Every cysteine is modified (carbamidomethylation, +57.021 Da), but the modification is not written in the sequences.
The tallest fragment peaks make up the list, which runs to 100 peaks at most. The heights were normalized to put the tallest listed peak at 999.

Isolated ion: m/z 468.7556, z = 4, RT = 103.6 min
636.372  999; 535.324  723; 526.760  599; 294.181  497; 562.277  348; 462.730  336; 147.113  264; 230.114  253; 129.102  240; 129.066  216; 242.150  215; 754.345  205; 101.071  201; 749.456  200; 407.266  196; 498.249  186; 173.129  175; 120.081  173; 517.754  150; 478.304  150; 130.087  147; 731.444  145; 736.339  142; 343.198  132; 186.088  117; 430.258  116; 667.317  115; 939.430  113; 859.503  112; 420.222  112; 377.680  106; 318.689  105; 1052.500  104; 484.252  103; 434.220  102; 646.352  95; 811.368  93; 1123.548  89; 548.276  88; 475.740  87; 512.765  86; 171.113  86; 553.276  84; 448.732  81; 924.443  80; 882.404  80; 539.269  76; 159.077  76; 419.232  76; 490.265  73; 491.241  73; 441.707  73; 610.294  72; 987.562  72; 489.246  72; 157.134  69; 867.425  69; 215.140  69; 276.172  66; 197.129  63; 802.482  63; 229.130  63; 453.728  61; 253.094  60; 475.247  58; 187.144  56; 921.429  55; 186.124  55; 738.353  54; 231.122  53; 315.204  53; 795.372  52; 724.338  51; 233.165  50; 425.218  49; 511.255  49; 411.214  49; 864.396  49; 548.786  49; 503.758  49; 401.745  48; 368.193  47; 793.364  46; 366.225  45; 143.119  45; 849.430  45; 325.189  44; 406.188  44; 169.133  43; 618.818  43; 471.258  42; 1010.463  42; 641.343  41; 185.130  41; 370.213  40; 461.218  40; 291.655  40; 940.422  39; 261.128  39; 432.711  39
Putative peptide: GKHDTAGSIGAGALTGALFK, probability 99%
Formula: C82H134N24O26 | Monoisotopic mass: 1870.9901 Da | Mass error: +1.7 ppm | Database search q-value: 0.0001 | Protein's organism: Saccharomyces cerevisiae | Neutral mass: 1870.993 Da
Peak identities: 101.071 = internal AG-CO, 120.081 = Imm-F, 129.066 = internal AG, 129.102 = y1-H2O, 130.087 = y1-NH3, 143.119 = internal IG-CO, 147.113 = y1, 159.077 = internal TG, 171.113 = internal IG, 186.088 = internal GAG, 186.124 = b2, 187.144 = internal LT-CO, 197.129 = internal LT-H2O, 215.140 = internal LT, 230.114 = internal TAG, 242.150 = internal IGA, 253.094 = internal HD, 261.128 = b5-H2O++, 276.172 = y2-H2O, 294.181 = y2, 318.689 = y6++, 343.198 = internal GALT, 366.225 = y7-H2O++, 377.680 = b8++, 401.745 = y8-H2O++, 407.266 = y3, 425.218 = b9-H2O++, 430.258 = y9-H2O++, 434.220 = b9++, 453.728 = b10-H2O++, 462.730 = b10++, 478.304 = y4, 498.249 = b11++, 517.754 = b12-H2O++, 526.760 = b12++, 535.324 = y5, 553.276 = b13-H2O++, 562.277 = b13++, 610.294 = b6, 618.818 = b14++, 636.372 = y6, 667.317 = b7, 731.444 = y7-H2O, 736.339 = b8-H2O, 749.456 = y7, 754.345 = b8, 802.482 = y8-H2O, 859.503 = y9-H2O, 867.425 = b9, 987.562 = y11-H2O, 1123.548 = b13

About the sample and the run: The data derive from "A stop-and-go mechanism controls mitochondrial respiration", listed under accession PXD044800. The sample was sourced from Saccharomyces cerevisiae. The study asks how assembly of respiratory complex IV and ATP synthase (complex V) is coordinated in yeast mitochondria, identifying the protein Mra1 as a brake on complex IV assembly. Mitochondria from wild-type and knockout yeast were analysed by complexome profiling (blue-native gel slices) and by differential label-free proteomics of triplicate mitochondrial preparations. Conditions of this sample: material: mitochondria. Peptides were generated by digestion with trypsin. Which instrument? Orbitrap Exploris 480.